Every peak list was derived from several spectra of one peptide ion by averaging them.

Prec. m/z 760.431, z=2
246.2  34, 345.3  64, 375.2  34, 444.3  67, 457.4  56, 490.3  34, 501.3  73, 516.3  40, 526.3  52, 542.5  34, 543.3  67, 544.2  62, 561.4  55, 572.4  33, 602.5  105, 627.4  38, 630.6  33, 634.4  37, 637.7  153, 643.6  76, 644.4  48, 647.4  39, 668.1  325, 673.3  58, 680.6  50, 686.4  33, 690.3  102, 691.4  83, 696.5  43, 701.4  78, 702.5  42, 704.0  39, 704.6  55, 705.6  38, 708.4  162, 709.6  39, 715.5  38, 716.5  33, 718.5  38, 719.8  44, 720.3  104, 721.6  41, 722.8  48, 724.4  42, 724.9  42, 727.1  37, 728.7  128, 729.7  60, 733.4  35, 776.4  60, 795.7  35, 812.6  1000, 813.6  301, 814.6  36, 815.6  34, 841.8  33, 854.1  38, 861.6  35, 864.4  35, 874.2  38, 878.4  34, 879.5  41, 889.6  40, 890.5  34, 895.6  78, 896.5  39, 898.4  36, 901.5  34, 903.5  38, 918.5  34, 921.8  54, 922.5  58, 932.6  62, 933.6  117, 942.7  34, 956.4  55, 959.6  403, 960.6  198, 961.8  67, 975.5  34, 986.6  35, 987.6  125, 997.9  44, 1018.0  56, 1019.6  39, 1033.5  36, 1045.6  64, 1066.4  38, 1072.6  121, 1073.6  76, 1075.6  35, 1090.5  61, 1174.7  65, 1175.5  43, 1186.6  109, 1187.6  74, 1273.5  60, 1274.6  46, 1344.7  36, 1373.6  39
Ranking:
1. FSVNLM(ox)PLTLLQK (confidence 99%)
Mods: oxidation on M6 | Calculated mass: 1518.8480 Da | Intensity explained: 41% | Taxon: Escherichia coli
Fragment assignments: y4 501.3, b5-H2O 543.3, b5 561.4, y5 602.5, b6-H2O 690.3, b6 708.4, b6 13C 709.6, y6 715.5, y7 812.6, y7 13C 813.6, b8-NH3 901.5, b8 918.5, y8 959.6, y8 13C 960.6, b9 1019.6, y9 1072.6, y9 13C 1073.6, y10 1186.6, y10 13C 1187.6

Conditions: Material from Escherichia coli was analysed. Fragmentation | CID. MS2 resolution: low (0.5 m/z tolerance).